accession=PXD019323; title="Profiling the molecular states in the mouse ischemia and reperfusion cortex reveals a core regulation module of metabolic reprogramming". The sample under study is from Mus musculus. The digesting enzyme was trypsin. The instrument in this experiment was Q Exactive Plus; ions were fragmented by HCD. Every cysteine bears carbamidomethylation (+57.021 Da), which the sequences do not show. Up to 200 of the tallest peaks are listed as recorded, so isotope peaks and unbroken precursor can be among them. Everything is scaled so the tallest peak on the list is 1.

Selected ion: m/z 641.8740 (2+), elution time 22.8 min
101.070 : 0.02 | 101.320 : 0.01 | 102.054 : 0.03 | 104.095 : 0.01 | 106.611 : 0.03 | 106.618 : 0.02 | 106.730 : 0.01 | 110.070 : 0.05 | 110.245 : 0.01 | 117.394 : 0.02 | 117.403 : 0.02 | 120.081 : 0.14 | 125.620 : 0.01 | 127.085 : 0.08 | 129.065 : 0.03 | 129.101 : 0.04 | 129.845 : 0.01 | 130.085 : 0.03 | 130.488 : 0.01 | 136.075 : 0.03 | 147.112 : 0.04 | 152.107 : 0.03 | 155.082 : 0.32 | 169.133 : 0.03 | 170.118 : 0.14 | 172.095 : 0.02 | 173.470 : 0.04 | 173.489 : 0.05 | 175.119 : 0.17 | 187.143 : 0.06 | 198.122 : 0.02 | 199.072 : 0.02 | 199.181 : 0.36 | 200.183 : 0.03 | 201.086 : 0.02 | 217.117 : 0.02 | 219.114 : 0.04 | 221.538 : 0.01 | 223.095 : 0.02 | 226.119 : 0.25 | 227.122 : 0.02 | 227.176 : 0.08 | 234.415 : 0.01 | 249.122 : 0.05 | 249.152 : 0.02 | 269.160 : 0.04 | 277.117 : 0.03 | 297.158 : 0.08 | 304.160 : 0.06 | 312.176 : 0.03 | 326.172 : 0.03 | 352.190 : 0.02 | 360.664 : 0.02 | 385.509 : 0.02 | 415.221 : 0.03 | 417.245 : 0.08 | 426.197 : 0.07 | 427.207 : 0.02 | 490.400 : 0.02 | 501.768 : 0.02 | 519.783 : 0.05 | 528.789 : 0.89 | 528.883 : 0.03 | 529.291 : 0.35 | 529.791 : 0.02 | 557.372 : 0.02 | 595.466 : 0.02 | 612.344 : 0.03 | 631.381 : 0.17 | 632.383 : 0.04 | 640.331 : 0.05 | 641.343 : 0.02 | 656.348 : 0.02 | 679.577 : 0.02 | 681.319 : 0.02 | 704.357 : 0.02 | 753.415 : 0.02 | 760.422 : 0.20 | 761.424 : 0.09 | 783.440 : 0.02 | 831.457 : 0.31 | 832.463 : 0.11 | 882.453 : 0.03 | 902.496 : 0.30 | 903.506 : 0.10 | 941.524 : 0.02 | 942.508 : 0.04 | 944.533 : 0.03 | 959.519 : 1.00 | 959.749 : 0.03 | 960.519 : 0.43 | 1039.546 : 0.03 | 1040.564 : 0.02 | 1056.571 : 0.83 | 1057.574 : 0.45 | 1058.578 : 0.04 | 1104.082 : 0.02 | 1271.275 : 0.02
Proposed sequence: IIPGAAEK[hydroxyisobutyryl]IER - fairly high, 90%
Modified residues: hydroxyisobutyrylation on K8; Elemental formula: C57H99N15O18; Calculated mass: 1281.7293 Da; Error: +3.3 ppm; Matched intensity: 80%; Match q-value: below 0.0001; Species: Mus musculus; Observed mass: 1281.733 Da
Peak annotations: 959.519 y8, 528.789 y9^2, 1056.571 y9, 1057.574 y9+i, 960.519 y8+i, 199.181 a2, 529.291 y9^2+i, 155.082 int PG, 831.457 y6, 902.496 y7, 226.119 int PGA, 760.422 y5, 175.119 y1, 631.381 y4, 832.463 y6+i, 903.506 y7+i, 761.424 y5+i, 297.158 int PGAA, 227.176 b2, 417.245 y3, 127.085 int PG-CO, 426.197 int PGAAE, 304.160 y2, 640.331 int PGAAEK[hydroxyisobutyryl], 519.783 y9-H2O^2, 632.383 y4+i, 1058.578 y9+2i, 1039.546 y9-NH3, 415.221 int AEK[hydroxyisobutyryl], 129.065 int GA, 200.183 a2+i, 102.054 immonium E, 227.122 int PGA+i, 529.791 y9^2+2i, 101.070 int GA-CO, 201.086 int AE